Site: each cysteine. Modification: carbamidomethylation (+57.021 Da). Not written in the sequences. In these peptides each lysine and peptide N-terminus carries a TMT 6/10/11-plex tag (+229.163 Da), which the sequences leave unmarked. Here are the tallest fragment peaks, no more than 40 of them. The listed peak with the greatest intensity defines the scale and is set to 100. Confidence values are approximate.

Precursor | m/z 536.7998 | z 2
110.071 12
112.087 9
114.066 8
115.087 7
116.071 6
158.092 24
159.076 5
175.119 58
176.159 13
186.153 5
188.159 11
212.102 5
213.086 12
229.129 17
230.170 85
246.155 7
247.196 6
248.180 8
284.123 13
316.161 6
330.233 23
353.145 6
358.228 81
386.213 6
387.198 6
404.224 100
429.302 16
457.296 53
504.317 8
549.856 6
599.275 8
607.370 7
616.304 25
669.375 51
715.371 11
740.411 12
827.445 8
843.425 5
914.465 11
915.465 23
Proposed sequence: QVPDASAR
Chance of being right: 0.99
Molecular formula: C42[13C]4H78N13[15N]O15; Theoretical neutral mass: 1071.5876 Da; Mass error: -2.3 ppm; Cleavages seen: 6 of 7; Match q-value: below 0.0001; Source protein: Septin-1 (Septin1, P42209); Location: 55-62; Neutral mass: 1071.585 Da; Residues whose order the peaks leave open: P3-D4
Peaks accounted for:
| m/z | ion |
|---|---|
| 112.087 | immonium R-NH3 |
| 158.092 | y1-NH3 |
| 159.076 | AS internal |
| 175.119 | y1 |
| 213.086 | PD internal |
| 229.129 | y2-NH3 |
| 230.170 | cleaved tag |
| 246.155 | y2 |
| 284.123 | PDA internal |
| 316.161 | y3-NH3 |
| 330.233 | a1 |
| 358.228 | b1 |
| 386.213 | y4-H2O |
| 387.198 | y4-NH3 |
| 404.224 | y4 |
| 429.302 | a2 |
| 457.296 | b2 |
| 599.275 | y6-NH3 |
| 616.304 | y6 |
| 669.375 | b4 |
| 715.371 | y7 |
| 740.411 | b5 |
| 827.445 | b6 |

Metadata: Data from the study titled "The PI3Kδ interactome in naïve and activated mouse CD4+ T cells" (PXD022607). Material from Mus musculus was analysed. Sample details: material: CD4+ T cell blasts; extract: streptavidin affinity purification; mixed: p110δ-AviTag vs control pull-down, unstimulated vs TCR-stimulated. The sample was digested using trypsin. Which instrument and fragmentation? Q Exactive Plus and HCD.